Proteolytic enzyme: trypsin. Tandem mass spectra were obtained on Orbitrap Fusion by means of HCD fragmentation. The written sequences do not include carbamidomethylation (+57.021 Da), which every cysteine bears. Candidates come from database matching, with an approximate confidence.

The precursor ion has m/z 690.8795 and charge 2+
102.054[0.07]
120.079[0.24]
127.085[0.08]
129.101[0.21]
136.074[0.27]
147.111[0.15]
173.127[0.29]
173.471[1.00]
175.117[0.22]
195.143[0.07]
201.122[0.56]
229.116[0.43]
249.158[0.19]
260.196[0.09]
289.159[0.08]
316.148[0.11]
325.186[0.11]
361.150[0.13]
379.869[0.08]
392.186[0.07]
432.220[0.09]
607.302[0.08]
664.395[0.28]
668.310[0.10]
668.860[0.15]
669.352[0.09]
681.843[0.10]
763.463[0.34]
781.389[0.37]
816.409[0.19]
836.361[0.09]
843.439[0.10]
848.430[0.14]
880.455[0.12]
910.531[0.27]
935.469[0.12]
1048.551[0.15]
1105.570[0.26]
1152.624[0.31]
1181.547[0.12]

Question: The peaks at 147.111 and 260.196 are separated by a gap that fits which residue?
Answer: The residue matching the gap of 113.085 is leucine or isoleucine (L/I), residue mass 113.084.

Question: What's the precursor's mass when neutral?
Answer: 1379.744 Da [(m/z − 1.00728) × 2].

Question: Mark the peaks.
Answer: 147.111 -> y(1)+, 260.196 -> y(2)+, 664.395 -> y(6)+, 763.463 -> y(7)+, 910.531 -> y(8)+, 1152.624 -> y(11)+, 229.116 -> b(2)+, 129.101 -> y(1)-H2O+, 201.122 -> a(2)+, 432.220 -> int NAFV, 102.054 -> immonium E, 120.079 -> immonium F

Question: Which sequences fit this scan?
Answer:
* VEGNAFVTFGVIK	very strong

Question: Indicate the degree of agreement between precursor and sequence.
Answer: theoretical_mz=690.8797; error=-0.3 ppm.

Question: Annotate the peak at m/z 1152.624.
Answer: The ion y(11)+ gives the peak at m/z 1152.624; it corresponds to the last 11 residues (GNAFVTFGVIK), charge 1+.